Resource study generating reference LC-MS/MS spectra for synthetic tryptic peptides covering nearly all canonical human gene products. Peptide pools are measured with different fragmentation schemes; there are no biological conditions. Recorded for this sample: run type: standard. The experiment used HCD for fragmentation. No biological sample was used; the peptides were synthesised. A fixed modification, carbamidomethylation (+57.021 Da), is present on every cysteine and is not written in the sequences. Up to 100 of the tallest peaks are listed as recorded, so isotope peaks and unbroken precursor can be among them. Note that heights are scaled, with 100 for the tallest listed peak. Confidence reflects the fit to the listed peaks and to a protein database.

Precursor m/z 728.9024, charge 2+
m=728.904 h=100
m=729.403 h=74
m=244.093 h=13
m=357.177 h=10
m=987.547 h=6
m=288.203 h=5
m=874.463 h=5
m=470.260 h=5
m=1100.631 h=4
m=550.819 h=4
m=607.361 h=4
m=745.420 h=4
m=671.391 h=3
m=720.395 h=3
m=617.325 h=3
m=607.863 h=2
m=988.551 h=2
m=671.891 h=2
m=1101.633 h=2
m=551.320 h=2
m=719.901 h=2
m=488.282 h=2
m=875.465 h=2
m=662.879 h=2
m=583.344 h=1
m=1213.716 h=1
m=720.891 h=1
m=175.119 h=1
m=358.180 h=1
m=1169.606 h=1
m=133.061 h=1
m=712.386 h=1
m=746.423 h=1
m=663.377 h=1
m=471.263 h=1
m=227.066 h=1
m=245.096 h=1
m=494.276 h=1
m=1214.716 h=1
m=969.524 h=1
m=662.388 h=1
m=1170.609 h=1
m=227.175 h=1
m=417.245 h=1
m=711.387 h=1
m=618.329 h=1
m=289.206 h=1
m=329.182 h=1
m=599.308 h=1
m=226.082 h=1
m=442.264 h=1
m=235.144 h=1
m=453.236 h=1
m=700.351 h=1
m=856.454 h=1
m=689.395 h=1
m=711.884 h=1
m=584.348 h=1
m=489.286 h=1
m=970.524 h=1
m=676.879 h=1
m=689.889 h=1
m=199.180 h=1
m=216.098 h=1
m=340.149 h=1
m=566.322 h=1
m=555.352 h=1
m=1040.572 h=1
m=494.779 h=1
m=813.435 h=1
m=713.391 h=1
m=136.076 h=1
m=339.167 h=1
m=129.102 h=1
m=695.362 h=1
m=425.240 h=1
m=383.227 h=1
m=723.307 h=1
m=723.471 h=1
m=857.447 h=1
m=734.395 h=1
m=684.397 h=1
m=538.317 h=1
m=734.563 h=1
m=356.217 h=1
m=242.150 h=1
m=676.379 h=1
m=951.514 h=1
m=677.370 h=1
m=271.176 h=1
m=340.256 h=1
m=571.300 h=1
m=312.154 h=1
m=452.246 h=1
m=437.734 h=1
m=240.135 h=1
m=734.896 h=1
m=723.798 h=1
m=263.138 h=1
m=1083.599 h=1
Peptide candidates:
- DQILLEKEAELR (confidence 99%)
Modified residues: none
Theoretical neutral mass: 1455.7933 Da
Precursor error: -2.1 ppm
Share of listed intensity explained: 97%
Cleavages seen: 11 of 11
Neutral mass: 1455.790 Da
Residues whose order the peaks leave open: none
Peak identities:
| m/z | ion |
|---|---|
| 175.119 | y1 |
| 199.180 | internal IL-CO |
| 216.098 | a2 |
| 226.082 | b2-H2O |
| 227.066 | b2-NH3 |
| 227.175 | internal IL |
| 242.150 | internal QI |
| 244.093 | b2 |
| 245.096 | b2 isotope |
| 271.176 | y2-NH3 |
| 288.203 | y2 |
| 289.206 | y2 isotope |
| 329.182 | a3 |
| 339.167 | b3-H2O |
| 340.149 | b3-NH3 |
| 356.217 | internal LLE |
| 357.177 | b3 |
| 358.180 | b3 isotope |
| 417.245 | y3 |
| 437.734 | y7++ |
| 442.264 | a4 |
| 452.246 | b4-H2O |
| 453.236 | b4-NH3 |
| 470.260 | b4 |
| 471.263 | b4 isotope |
| 488.282 | y4 |
| 489.286 | y4 isotope |
| 494.276 | y8++ |
| 494.779 | y8++ isotope |
| 550.819 | y9++ |
| 551.320 | y9++ isotope |
| 555.352 | a5 |
| 566.322 | b5-NH3 |
| 583.344 | b5 |
| 584.348 | b5 isotope |
| 607.361 | y10++ |
| 607.863 | y10++ isotope |
| 617.325 | y5 |
| 618.329 | y5 isotope |
| 662.388 | y11-H2O++ |
| 662.879 | y11-NH3++ |
| 663.377 | y11-NH3++ isotope |
| 671.391 | y11++ |
| 671.891 | y11++ isotope |
| 684.397 | a6 |
| 695.362 | b6-NH3 |
| 712.386 | b6 |
| 713.391 | b6 isotope |
| 719.901 | parent-H2O++ |
| 720.395 | parent-NH3++ |
| 720.891 | parent-NH3++ isotope |
| 728.904 | parent++ |
| 729.403 | parent++ isotope |
| 745.420 | y6 |
| 746.423 | y6 isotope |
| 856.454 | y7-H2O |
| 874.463 | y7 |
| 875.465 | y7 isotope |
| 951.514 | b8-H2O |
| 969.524 | b8 |
| 970.524 | b8 isotope |
| 987.547 | y8 |
| 988.551 | y8 isotope |
| 1083.599 | y9-NH3 |
| 1100.631 | y9 |
| 1101.633 | y9 isotope |
| 1169.606 | b10 |
| 1170.609 | b10 isotope |
| 1213.716 | y10 |
| 1214.716 | y10 isotope |